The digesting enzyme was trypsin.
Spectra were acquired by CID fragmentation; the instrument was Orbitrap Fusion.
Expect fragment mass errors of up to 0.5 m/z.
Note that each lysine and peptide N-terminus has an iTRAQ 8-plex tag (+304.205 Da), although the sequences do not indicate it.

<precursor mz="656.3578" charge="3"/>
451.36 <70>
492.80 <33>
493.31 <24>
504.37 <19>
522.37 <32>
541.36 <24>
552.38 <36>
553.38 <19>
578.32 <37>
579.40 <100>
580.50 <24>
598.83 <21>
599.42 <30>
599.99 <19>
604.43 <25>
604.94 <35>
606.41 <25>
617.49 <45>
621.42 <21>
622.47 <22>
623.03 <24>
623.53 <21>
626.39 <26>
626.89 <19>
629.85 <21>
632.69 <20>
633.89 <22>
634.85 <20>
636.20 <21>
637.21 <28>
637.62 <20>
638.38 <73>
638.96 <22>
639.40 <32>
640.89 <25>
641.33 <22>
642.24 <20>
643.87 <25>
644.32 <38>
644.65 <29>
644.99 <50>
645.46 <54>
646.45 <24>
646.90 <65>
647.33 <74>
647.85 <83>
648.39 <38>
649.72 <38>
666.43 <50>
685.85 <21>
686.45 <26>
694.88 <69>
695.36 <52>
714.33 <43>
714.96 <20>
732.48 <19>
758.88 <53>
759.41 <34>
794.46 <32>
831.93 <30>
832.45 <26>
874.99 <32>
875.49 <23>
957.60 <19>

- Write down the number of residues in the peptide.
  A total of 14 residues.

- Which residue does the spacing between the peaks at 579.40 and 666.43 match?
  The separation is 87.03, consistent with serine (S) at residue mass 87.03.

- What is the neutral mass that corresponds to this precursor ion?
  Evaluating 3 × (m/z − 1.00728) gives 1966.052 Da.

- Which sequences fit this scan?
  #1 AQIGGPESEQSGAK, firm

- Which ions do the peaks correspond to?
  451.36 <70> [y1]
492.80 <33> [none]
493.31 <24> [none]
504.37 <19> [b2]
522.37 <32> [y2]
541.36 <24> [none]
552.38 <36> [none]
553.38 <19> [none]
578.32 <37> [none]
579.40 <100> [y3]
580.50 <24> [y3 13C]
598.83 <21> [none]
599.42 <30> [b3-H2O]
599.99 <19> [none]
604.43 <25> [none]
604.94 <35> [none]
606.41 <25> [none]
617.49 <45> [b3]
621.42 <21> [none]
622.47 <22> [none]
623.03 <24> [none]
623.53 <21> [none]
626.39 <26> [none]
626.89 <19> [none]
629.85 <21> [none]
632.69 <20> [none]
633.89 <22> [none]
634.85 <20> [none]
636.20 <21> [none]
637.21 <28> [none]
637.62 <20> [none]
638.38 <73> [none]
638.96 <22> [none]
639.40 <32> [none]
640.89 <25> [none]
641.33 <22> [none]
642.24 <20> [none]
643.87 <25> [none]
644.32 <38> [none]
644.65 <29> [none]
644.99 <50> [none]
645.46 <54> [none]
646.45 <24> [none]
646.90 <65> [none]
647.33 <74> [y10^2]
647.85 <83> [none]
648.39 <38> [none]
649.72 <38> [none]
666.43 <50> [y4]
685.85 <21> [none]
686.45 <26> [none]
694.88 <69> [b11^2]
695.36 <52> [none]
714.33 <43> [none]
714.96 <20> [none]
732.48 <19> [y12^2]
758.88 <53> [b13^2]
759.41 <34> [none]
794.46 <32> [y5]
831.93 <30> [none]
832.45 <26> [none]
874.99 <32> [none]
875.49 <23> [none]
957.60 <19> [b7]

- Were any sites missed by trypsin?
  There are none.